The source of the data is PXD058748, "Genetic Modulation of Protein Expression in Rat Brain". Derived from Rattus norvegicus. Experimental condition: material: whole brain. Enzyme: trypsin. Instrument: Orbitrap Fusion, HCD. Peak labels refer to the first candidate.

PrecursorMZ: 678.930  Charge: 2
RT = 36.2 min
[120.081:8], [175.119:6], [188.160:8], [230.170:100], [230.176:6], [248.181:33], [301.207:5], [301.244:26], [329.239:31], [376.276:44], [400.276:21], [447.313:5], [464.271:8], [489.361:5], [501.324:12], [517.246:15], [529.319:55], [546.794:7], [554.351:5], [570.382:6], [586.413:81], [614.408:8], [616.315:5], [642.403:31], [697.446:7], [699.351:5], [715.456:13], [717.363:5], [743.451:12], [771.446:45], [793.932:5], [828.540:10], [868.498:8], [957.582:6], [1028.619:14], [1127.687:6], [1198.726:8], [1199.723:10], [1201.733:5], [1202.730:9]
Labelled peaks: 376.276 is y1, 489.361 is y2, 586.413 is y3, 715.456 is y4, 828.540 is y5, 957.582 is y6, 1028.619 is y7, 329.239 is b1, 400.276 is b2, 529.319 is b3, 642.403 is b4, 771.446 is b5, 868.498 is b6, 697.446 is y4-H2O, 301.244 is a1, 501.324 is a3, 614.408 is a4, 743.451 is a5, 230.170 is whole tag
Ranked matches:
1. [TMT6plex]-VAELEPLK[TMT6plex]: very high, 99%
PTMs: a TMT 6/10/11-plex tag on the N-terminus and a TMT 6/10/11-plex tag on K8 | Formula: C57[13C]8H111N11[15N]2O17 | Calculated monoisotopic mass: 1355.8430 Da | Intensity explained: 76% | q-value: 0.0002 | Source protein: Calcium-binding and coiled-coil domain-containing protein 1 (Calcoco1, Q66HR5) | Position in protein: 335-342 | Neutral mass: 1355.845 Da | Residues whose order the peaks leave open: none